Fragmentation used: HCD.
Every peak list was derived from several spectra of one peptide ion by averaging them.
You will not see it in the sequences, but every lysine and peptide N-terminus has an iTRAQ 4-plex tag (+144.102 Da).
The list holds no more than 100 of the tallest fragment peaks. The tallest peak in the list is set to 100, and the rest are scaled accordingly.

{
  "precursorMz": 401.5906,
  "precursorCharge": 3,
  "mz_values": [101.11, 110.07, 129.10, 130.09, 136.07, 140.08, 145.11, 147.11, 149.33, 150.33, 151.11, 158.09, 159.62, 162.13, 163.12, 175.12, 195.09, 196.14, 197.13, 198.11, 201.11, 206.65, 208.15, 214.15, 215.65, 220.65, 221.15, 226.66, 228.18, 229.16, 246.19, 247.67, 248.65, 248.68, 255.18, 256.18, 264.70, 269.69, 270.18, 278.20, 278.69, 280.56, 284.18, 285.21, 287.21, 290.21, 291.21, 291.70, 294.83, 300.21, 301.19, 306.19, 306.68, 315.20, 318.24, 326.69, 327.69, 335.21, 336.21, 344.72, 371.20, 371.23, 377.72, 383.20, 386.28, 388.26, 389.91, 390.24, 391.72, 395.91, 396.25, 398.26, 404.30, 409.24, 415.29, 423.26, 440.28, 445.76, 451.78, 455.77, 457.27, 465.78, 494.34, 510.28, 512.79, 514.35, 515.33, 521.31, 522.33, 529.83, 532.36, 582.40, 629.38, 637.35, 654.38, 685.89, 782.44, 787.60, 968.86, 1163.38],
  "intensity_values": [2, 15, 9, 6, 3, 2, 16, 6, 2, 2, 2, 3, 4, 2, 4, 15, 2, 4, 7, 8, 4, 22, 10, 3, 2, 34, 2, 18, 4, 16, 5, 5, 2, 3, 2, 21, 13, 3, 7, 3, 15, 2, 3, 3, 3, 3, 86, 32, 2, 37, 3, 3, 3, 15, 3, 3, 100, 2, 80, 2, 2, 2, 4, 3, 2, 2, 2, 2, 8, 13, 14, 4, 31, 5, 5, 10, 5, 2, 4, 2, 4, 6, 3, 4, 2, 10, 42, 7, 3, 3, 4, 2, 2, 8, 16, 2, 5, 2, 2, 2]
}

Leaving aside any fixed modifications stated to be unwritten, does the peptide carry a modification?
The answer is no.

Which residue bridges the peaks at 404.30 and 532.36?
gap=128.06; residue=glutamine (Q); residue mass=128.06

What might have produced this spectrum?
1) RRVDQLK, very high

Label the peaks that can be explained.
  291.21 y1+
  404.30 y2+
  532.36 y3+
  451.78 y6++
  151.11 b1++
  229.16 b2++
  278.69 b3++
  336.21 b4++
  386.28 y2-H2O+
  514.35 y3-H2O+
  515.33 y3-NH3+
  629.38 y4-H2O+
  440.28 b2-NH3+
  220.65 b2-NH3++
  269.69 b3-H2O++
  270.18 b3-NH3++
  654.38 b4-NH3+
  327.69 b4-NH3++
  782.44 b5-NH3+
  391.72 b5-NH3++
  395.91 prec-NH3+++
  371.20 internal RVD
  145.11 intact tag
  221.15 b2-NH3++ iso1
  396.25 prec-NH3+++ iso1

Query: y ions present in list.
y1, y2, y3 and y6.

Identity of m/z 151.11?
The ion b1++ accounts for m/z 151.11: the first residue (R), charge 2+.

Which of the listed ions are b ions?
b1, b2, b3 and b4.